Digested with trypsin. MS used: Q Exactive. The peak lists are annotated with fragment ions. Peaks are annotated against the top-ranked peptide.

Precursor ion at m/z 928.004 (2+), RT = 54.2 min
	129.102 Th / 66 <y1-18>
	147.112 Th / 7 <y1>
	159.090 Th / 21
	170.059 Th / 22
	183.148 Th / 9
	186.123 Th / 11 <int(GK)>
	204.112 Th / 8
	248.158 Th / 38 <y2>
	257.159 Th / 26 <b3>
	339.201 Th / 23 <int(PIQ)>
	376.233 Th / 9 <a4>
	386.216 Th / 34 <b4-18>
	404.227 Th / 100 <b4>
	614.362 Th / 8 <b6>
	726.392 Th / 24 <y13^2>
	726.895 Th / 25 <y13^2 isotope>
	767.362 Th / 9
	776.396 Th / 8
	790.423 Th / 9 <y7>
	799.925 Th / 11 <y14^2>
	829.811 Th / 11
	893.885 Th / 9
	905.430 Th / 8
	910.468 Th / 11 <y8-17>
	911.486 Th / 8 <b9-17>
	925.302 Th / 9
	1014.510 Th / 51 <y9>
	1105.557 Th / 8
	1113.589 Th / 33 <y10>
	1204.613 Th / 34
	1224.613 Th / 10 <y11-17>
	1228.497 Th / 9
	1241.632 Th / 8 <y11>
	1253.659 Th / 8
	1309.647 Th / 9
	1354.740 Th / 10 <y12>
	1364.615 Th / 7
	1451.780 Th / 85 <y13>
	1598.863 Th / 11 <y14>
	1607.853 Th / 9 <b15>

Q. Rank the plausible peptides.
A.
* AGKFPIQVSHNESLVTK (prob. 99%)

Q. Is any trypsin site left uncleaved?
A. 1, located after K3.

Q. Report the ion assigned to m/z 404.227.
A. You are looking at b4 at m/z 404.227, which corresponds to the first 4 residues (AGKF), charge 1+.

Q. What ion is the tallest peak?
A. What appears at m/z 404.227 is b4, namely the first 4 residues (AGKF), charge 1+.